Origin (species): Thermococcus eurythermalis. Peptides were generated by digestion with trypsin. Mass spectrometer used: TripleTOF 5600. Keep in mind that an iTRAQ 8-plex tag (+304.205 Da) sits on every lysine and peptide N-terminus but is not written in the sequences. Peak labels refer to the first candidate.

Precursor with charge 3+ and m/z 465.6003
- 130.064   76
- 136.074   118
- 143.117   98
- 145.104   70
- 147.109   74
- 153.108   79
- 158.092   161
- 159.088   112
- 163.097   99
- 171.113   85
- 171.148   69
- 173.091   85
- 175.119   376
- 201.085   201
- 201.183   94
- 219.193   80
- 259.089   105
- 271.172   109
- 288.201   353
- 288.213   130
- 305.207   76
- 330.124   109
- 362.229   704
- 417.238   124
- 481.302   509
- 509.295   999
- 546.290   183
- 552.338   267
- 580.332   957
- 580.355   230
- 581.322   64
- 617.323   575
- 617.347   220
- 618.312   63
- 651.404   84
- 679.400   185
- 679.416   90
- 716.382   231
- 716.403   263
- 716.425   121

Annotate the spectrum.
158.092 -> y1-17, 173.091 -> AE-28 internal, 175.119 -> y1, 201.085 -> AE internal, 259.089 -> EE internal, 271.172 -> y2-17, 288.201 -> y2, 330.124 -> AEE internal, 362.229 -> b1, 417.238 -> y3, 481.302 -> a2, 509.295 -> b2, 546.290 -> y4, 552.338 -> a3, 580.332 -> b3, 617.323 -> y5, 651.404 -> a4, 679.400 -> b4, 716.403 -> y6

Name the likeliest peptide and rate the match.
GFAVVAEEIR
Probability correct: 0.99

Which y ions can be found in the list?
y1, y2, y3, y4, y5 and y6.

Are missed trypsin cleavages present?
There are none.

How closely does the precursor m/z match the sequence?
Since the calculated m/z is 465.6030, the error works out to -5.8 ppm.

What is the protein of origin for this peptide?
Chemotaxis protein (TEU_02905, A0A097QSC7), residues 336 to 345; number of other genes with the same peptide: 1.